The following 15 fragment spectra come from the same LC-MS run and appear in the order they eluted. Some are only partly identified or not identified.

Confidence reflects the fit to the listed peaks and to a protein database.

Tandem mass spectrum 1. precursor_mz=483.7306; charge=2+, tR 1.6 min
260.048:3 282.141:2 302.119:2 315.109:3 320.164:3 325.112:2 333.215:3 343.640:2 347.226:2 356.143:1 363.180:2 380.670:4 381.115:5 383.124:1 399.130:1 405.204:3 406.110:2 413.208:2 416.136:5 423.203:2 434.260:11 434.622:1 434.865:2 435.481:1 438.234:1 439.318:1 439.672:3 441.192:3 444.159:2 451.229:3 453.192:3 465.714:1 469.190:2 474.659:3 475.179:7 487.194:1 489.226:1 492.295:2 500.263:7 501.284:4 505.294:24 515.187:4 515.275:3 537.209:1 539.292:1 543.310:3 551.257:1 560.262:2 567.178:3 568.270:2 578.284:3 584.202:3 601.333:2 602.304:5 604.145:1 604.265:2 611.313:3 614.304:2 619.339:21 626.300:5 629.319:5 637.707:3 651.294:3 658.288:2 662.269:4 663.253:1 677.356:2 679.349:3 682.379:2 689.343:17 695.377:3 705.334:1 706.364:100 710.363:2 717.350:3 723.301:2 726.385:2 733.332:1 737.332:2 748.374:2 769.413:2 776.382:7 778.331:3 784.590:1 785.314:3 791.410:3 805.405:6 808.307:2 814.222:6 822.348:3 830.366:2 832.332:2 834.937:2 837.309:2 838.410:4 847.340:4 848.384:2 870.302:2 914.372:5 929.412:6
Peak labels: {"706.364": "y7", "505.294": "y5", "619.339": "y6", "689.343": "y7-NH3", "434.260": "y4", "602.304": "y6-NH3", "515.187": "b5-H2O", "601.333": "y6-H2O", "444.159": "b4-H2O", "347.226": "y3"}
Proposed peptide: EMSNASVTK
Chance of being right: 0.90
Calculated mass: 965.4488 Da
Precursor mass error: -2.2 ppm
Matched intensity: 44%
Neutral mass: 965.447 Da

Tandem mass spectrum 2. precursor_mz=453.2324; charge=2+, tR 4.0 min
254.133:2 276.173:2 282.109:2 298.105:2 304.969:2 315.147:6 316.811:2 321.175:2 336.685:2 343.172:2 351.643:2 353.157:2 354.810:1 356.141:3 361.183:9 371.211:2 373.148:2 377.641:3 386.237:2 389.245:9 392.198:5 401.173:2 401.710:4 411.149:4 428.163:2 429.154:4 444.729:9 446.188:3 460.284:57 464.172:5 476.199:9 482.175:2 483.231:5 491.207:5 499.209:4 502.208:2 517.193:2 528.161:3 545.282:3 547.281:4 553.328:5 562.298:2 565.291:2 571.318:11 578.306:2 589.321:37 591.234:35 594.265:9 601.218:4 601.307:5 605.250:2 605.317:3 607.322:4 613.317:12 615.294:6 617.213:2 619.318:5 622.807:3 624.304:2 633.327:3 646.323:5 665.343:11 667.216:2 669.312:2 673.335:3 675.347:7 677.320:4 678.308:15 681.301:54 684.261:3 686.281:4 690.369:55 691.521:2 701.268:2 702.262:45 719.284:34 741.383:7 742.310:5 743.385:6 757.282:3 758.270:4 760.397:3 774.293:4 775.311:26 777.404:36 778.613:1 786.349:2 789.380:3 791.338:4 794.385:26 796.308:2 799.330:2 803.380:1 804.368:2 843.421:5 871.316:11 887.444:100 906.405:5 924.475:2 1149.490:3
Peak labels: {"460.284": "y4", "690.369": "y6", "589.321": "y5", "777.404": "y7", "571.318": "y5-H2O", "389.245": "y3", "444.729": "prec-NH3^2", "429.154": "b4-NH3", "499.209": "b5-H2O", "446.188": "b4", "673.335": "y6-NH3", "336.685": "y6-H2O^2"}
Proposed peptide: QSTEALTR
Chance of being right: 0.85
Calculated mass: 904.4614 Da
Precursor mass error: -12.3 ppm
Matched intensity: 27%
Neutral mass: 904.450 Da

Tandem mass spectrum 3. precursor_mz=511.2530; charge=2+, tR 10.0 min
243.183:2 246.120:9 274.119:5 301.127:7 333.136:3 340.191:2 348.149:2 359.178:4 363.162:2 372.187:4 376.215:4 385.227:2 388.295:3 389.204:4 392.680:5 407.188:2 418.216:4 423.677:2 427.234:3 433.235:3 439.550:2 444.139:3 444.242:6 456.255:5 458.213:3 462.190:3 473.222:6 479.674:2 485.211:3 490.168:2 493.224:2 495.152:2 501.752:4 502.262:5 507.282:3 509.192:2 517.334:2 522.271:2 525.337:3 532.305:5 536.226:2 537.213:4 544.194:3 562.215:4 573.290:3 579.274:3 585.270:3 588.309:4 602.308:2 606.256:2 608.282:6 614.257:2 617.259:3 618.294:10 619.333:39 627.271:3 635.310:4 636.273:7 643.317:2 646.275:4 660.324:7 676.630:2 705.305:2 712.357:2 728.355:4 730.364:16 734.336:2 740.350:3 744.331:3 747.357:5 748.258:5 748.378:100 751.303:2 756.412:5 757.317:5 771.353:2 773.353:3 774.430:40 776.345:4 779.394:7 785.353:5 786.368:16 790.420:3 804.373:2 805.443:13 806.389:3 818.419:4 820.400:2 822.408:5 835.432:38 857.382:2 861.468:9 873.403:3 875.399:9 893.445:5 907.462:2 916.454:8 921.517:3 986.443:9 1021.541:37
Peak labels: {"748.378": "y7", "619.333": "y6", "730.364": "y7-H2O", "875.399": "b8", "861.468": "y8", "274.119": "b2", "532.305": "y5", "757.317": "b7-NH3", "372.187": "int. SVNA", "433.235": "y4", "857.382": "b8-H2O", "602.308": "y6-NH3"}
Proposed peptide: C[Carbamidomethyl]LESVNATK
Chance of being right: 0.80
Neutral mass: 1020.491 Da

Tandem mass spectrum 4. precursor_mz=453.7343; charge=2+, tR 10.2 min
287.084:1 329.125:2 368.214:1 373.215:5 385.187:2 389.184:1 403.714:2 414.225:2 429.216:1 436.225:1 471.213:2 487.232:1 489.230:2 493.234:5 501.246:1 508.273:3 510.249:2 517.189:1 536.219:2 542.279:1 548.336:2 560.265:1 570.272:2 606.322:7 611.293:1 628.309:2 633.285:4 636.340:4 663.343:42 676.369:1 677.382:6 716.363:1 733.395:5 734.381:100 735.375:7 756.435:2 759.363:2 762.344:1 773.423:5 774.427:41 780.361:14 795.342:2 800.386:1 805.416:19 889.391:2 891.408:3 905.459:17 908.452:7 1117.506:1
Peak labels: {"734.381": "y7", "663.343": "y6", "805.416": "y8", "606.322": "y5", "716.363": "y7-H2O"}
Proposed peptide: TAAGLC[Carbamidomethyl]SVK
Chance of being right: 0.70
Neutral mass: 905.454 Da

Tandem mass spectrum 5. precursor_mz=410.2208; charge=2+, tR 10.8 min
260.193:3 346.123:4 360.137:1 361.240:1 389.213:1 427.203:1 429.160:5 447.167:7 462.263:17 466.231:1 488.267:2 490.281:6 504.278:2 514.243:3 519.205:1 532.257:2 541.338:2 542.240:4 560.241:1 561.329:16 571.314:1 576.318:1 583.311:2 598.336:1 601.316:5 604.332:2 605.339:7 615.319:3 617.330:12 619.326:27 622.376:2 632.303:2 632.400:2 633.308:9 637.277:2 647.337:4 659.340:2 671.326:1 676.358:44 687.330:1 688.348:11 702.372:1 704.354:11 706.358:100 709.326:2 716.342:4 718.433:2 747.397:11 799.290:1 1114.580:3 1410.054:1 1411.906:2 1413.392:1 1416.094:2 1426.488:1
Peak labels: {"706.358": "y6", "619.326": "y5", "688.348": "y6-H2O", "447.167": "int. SEET", "490.281": "y4", "601.316": "y5-H2O", "346.123": "int. SEE", "542.240": "b5-H2O", "260.193": "y2", "532.257": "a5", "361.240": "y3", "360.137": "int. EET", "560.241": "b5"}
Proposed peptide: LSEETLK
Chance of being right: 0.95
Calculated mass: 818.4385 Da
Precursor mass error: -14.0 ppm
Matched intensity: 48%
Neutral mass: 818.427 Da

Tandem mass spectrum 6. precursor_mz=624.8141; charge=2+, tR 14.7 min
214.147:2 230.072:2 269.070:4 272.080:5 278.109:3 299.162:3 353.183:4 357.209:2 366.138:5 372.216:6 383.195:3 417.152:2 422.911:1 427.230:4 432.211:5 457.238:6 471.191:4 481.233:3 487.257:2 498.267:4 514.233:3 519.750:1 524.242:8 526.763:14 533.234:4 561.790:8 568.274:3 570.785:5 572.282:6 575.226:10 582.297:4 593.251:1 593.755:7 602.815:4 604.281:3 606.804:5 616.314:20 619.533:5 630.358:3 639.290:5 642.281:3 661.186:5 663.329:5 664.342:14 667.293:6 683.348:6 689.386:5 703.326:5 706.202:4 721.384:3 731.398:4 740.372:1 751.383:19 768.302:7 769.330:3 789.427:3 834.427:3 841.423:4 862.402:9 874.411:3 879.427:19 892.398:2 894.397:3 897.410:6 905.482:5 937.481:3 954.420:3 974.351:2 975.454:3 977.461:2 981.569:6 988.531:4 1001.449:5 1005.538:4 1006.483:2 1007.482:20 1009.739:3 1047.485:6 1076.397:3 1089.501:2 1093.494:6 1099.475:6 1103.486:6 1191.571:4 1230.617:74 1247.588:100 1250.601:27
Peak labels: {"616.314": "prec-NH3^2", "1007.482": "y10", "879.427": "y8", "751.383": "y7", "664.342": "y6", "862.402": "y8-NH3", "498.267": "b5", "353.183": "b4-NH3", "481.233": "b5-NH3", "568.274": "b6-NH3"}
Proposed peptide: QLGAQSGSTMIR
Chance of being right: 0.75
Neutral mass: 1247.614 Da

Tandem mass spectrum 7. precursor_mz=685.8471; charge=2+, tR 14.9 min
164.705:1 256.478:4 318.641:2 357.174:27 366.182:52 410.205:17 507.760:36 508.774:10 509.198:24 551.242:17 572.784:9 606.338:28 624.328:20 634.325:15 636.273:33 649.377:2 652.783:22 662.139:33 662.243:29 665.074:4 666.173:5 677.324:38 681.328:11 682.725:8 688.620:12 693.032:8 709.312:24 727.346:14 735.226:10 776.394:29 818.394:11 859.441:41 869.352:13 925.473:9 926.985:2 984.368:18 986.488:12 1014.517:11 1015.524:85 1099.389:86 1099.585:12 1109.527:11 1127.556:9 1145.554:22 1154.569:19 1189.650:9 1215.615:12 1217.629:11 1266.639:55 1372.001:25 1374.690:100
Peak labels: no ion series assigned
Proposed peptide: no peptide assigned
Neutral mass: 1369.680 Da

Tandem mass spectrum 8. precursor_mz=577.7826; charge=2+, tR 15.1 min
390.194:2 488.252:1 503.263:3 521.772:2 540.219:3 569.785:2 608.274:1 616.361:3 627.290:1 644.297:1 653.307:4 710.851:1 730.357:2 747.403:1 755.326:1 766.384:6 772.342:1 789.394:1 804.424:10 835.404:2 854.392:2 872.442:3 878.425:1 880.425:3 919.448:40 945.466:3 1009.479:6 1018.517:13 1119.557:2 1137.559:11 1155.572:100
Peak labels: no ion series assigned
Proposed peptide: no confident match
Neutral mass: 1153.551 Da

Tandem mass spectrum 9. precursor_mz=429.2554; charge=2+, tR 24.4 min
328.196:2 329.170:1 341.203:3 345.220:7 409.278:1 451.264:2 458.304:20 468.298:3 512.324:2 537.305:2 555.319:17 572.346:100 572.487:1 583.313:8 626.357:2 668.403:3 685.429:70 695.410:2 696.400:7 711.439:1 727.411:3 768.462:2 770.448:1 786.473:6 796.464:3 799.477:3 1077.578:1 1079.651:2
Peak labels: {"572.346": "y5", "685.429": "y6", "458.304": "y4", "555.319": "y5-NH3", "345.220": "y3", "786.473": "y7", "668.403": "y6-NH3", "328.196": "y3-NH3", "768.462": "y7-H2O"}
Proposed peptide: ATINLLGR
Chance of being right: 0.90
Calculated mass: 856.5131 Da
Precursor mass error: -19.6 ppm
Matched intensity: 83%
Neutral mass: 856.496 Da

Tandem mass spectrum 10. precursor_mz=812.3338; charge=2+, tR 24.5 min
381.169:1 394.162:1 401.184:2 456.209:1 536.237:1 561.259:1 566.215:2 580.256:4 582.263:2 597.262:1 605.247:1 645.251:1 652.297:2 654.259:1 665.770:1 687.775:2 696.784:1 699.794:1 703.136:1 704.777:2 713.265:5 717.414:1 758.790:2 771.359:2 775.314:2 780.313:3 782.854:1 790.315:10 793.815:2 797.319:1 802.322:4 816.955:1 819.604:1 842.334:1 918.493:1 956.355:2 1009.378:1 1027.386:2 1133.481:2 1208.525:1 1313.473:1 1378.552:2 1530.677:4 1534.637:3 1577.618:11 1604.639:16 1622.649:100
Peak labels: no ion series assigned
Proposed peptide: no reliable match
Neutral mass: 1622.653 Da

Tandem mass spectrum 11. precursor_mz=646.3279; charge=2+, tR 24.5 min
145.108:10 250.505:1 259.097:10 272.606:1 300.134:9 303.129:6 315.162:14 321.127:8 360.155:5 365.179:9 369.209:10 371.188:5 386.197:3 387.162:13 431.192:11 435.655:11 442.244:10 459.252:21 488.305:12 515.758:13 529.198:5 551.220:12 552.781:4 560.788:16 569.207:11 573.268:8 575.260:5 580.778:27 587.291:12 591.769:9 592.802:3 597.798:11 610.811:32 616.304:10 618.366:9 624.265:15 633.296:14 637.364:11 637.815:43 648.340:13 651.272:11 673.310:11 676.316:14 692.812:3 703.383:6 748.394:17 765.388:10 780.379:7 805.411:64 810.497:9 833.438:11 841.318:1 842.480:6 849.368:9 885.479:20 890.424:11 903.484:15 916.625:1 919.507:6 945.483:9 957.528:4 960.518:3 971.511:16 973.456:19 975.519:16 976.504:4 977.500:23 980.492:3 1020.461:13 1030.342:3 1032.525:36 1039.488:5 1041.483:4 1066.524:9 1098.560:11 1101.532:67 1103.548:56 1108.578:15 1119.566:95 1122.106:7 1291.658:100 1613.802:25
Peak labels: {"1291.658": "prec", "1119.566": "y11", "805.411": "y7", "637.815": "prec-NH3^2", "1032.525": "y10", "610.811": "y12^2", "748.394": "y6", "975.519": "y9", "488.305": "y4", "431.192": "int. LGME", "303.129": "int. TSGG"}
Proposed peptide: ATSGGLGMEIVEK
Chance of being right: 0.85
Calculated mass: 1290.6490 Da
Precursor mass error: -6.0 ppm
Matched intensity: 35%
Neutral mass: 1290.641 Da

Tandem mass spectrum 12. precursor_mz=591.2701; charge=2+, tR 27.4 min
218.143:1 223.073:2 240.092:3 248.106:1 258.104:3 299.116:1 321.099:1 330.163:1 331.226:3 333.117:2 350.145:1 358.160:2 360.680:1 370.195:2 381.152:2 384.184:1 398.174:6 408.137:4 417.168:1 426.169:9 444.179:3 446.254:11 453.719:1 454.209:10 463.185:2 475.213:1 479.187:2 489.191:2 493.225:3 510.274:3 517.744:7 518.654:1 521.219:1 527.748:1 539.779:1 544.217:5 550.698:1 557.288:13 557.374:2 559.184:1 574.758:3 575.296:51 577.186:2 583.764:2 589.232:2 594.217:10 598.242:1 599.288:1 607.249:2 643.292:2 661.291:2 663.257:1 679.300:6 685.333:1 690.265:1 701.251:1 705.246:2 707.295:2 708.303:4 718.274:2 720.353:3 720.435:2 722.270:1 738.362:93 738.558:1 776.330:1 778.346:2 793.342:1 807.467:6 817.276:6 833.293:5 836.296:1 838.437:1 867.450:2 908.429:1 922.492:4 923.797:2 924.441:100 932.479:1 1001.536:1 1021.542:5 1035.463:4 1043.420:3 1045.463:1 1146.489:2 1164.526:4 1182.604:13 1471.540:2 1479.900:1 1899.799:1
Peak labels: {"924.441": "y7", "738.362": "y6", "575.296": "y5", "557.288": "y5-H2O", "446.254": "y4", "454.209": "y7-NH3^2", "426.169": "b3-H2O", "517.744": "y8-H2O^2", "833.293": "b6-H2O", "408.137": "int. YED", "1035.463": "y8-NH3", "240.092": "b2-H2O", "444.179": "b3", "720.353": "y6-H2O", "258.104": "b2", "331.226": "y3", "589.232": "b4-H2O", "718.274": "b5-H2O", "607.249": "b4", "479.187": "int. WYE", "360.680": "y6-H2O^2", "453.719": "y7-H2O^2", "218.143": "y2", "350.145": "int. WY", "521.219": "int. YEDI"}
Proposed peptide: EQWYEDIAK
Chance of being right: 0.85
Calculated mass: 1180.5401 Da
Precursor mass error: -12.2 ppm
Matched intensity: 68%
Neutral mass: 1180.526 Da

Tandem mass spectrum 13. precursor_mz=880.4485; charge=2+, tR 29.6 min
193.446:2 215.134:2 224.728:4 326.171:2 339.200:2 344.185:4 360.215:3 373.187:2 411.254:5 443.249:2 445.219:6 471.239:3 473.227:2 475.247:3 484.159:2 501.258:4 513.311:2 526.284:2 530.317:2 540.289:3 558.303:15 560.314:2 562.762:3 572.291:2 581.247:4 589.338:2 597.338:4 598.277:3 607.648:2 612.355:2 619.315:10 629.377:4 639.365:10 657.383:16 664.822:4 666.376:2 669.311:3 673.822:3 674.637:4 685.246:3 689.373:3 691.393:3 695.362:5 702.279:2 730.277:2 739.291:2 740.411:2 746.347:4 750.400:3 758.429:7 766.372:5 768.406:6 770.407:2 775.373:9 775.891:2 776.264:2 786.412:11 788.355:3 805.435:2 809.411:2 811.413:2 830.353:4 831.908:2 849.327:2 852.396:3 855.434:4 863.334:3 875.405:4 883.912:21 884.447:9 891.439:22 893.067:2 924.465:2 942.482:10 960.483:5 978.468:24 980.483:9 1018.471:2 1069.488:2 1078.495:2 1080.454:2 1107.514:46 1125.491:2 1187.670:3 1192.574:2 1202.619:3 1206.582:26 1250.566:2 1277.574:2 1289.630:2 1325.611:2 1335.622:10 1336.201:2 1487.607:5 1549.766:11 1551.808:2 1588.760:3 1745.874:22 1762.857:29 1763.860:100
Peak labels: no ion series assigned
Proposed peptide: no reliable match
Neutral mass: 1758.882 Da

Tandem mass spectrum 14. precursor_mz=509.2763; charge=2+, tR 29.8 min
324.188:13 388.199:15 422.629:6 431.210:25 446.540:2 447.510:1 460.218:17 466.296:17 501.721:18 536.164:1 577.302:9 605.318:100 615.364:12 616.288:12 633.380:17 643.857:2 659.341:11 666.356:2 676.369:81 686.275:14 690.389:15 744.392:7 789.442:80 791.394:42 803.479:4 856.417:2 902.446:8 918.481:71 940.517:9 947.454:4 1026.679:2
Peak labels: {"605.318": "y5", "676.369": "y6", "789.442": "y7", "918.481": "y8", "324.188": "b3-H2O", "659.341": "y6-NH3"}
Proposed peptide: VELAPFDVK
Chance of being right: 0.65
Neutral mass: 1016.538 Da

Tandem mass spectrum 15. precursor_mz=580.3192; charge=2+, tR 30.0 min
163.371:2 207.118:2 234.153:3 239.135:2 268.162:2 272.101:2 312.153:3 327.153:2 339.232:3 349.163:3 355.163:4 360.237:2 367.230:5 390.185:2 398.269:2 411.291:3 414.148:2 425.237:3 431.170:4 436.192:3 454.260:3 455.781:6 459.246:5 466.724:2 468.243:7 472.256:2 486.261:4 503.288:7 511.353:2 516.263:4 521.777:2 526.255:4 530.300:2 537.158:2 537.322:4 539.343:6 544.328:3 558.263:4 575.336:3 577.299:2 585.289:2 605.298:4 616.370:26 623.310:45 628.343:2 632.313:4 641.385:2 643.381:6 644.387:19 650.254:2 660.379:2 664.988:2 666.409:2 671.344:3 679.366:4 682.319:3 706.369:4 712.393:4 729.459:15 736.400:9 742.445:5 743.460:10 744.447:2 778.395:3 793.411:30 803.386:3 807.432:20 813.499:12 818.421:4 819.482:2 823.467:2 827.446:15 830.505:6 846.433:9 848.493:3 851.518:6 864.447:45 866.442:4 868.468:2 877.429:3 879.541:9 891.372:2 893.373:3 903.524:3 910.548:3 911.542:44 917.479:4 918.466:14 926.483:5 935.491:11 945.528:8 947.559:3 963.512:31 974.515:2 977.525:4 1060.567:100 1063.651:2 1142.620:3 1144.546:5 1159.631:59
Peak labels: {"1060.567": "y10", "1159.631": "prec", "864.447": "y8", "963.512": "y9", "793.411": "y7", "846.433": "y8-H2O", "926.483": "b9", "367.230": "b4", "706.369": "y6", "575.336": "y5", "349.163": "y3", "454.260": "b5", "268.162": "int. PVA", "521.777": "y10-H2O^2"}
Proposed peptide: VPVASMILDSK
Chance of being right: 0.85
Calculated mass: 1158.6318 Da
Precursor mass error: -6.9 ppm
Matched intensity: 38%
Neutral mass: 1158.624 Da

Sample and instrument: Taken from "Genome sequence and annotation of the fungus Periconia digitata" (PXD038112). Sample: Periconia digitata. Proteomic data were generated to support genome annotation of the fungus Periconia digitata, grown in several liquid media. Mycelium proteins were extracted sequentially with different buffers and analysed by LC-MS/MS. Experimental condition: strain: Y3 (CNCM I-4278); material: mycelium. The enzyme used for digestion was trypsin. Instrument used: timsTOF Pro.